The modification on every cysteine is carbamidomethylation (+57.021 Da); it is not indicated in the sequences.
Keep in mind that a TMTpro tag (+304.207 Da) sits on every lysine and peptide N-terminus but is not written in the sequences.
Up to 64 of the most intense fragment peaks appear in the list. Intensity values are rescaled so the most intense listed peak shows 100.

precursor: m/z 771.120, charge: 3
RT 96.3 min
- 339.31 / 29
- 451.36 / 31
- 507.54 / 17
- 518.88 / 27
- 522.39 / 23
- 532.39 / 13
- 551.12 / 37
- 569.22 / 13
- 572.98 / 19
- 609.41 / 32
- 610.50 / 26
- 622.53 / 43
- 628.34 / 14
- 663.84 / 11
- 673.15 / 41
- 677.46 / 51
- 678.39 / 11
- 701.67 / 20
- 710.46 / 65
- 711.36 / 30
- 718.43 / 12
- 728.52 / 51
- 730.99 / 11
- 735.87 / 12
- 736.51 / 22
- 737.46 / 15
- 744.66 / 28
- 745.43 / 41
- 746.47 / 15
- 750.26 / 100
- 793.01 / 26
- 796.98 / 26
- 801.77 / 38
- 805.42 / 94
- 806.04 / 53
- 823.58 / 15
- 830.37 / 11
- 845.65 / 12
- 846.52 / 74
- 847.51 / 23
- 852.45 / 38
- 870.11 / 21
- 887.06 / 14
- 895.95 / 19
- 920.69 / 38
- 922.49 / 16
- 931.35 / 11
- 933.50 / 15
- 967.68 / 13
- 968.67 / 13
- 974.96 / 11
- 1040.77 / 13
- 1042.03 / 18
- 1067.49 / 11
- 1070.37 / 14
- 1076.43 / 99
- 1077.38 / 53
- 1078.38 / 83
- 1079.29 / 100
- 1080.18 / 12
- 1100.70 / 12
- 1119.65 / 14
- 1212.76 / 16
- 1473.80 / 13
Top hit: KEFSPFGSITSAK [very strong, 99%]
Modifications: only the fixed ones; Chemical formula: C88[13C]21H174N18[15N]6O29; Theoretical neutral mass: 2310.3405 Da; Share of listed intensity explained: 23%; Bond coverage: 9 of 12; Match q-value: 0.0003; Species: Homo sapiens; Order taken from the database: K1-F3, P5-F6
Assigned peaks: 451.36 -> y1 | 507.54 -> b3++ | 522.39 -> y2 | 551.12 -> b4++ | 609.41 -> y3 | 673.15 -> b6++ | 701.67 -> b7++ | 710.46 -> y4 | 711.36 -> y4 13C | 801.77 -> b9++ | 823.58 -> y5 | 852.45 -> b10++ | 895.95 -> b11++ | 931.35 -> b12++ | 967.68 -> y7 | 1100.70 -> b4

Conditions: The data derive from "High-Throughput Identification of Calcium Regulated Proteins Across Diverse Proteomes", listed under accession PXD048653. Sample from Homo sapiens. The protein sample was treated with trypsin for digestion. MS instrument: Orbitrap Eclipse | fragmentation: CID. MS2 resolution: low (0.5 m/z tolerance).